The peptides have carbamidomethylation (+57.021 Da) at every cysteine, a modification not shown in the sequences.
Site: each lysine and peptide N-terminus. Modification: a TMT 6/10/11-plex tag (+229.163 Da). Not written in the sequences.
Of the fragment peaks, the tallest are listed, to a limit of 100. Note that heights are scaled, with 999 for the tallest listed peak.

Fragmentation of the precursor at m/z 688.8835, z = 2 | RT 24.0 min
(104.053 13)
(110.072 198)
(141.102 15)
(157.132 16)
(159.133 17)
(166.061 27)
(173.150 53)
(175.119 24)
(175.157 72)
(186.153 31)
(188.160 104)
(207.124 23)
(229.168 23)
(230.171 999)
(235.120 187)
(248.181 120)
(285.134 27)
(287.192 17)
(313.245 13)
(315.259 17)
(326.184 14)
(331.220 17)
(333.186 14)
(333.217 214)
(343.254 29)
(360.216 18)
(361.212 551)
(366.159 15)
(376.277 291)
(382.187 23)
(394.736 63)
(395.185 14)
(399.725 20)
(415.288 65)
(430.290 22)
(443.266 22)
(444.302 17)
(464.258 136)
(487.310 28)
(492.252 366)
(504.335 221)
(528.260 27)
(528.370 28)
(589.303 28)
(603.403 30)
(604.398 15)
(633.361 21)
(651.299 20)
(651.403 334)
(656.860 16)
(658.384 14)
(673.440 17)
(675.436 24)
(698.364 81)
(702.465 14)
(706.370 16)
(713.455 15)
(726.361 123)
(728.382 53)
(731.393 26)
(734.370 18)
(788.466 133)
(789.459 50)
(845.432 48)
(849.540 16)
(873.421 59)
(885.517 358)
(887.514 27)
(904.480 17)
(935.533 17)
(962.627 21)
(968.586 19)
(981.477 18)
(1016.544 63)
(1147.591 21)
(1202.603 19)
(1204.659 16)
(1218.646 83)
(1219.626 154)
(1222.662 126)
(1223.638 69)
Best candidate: MMPHFQK
Confidence: 0.99
Alternatives: none close
Molecular formula: C57[13C]8H103N13[15N]2O13S2 | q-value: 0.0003 | Protein: Protein disulfide-isomerase A5 (PDIA5, Q14554) | Organism: Homo sapiens | Order taken from the database: none
Ions assigned: 230.171 is whole tag, 361.212 is b1, 492.252 is b2, 885.517 is y5, 651.403 is y3, 376.277 is y1, 504.335 is y2, 333.217 is a1, 110.072 is imm(H), 235.120 is internal PH, 464.258 is a2, 788.466 is y4, 726.361 is b4, 394.736 is y4 2+, 589.303 is b3, 487.310 is y2-NH3, 285.134 is internal HF, 207.124 is internal PH-CO, 382.187 is internal PHF, 443.266 is y5 2+, 366.159 is internal MPH, 104.053 is imm(M)

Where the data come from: This one is from Homo sapiens. Sample conditions: run type: fraction series; material: synovial tissue; mixed groups: rheumatoid arthritis pools and osteoarthritis pools; extract: high pH reversed-phase peptide fraction. Digestion of the proteins employed trypsin. Measured on Q Exactive (HCD).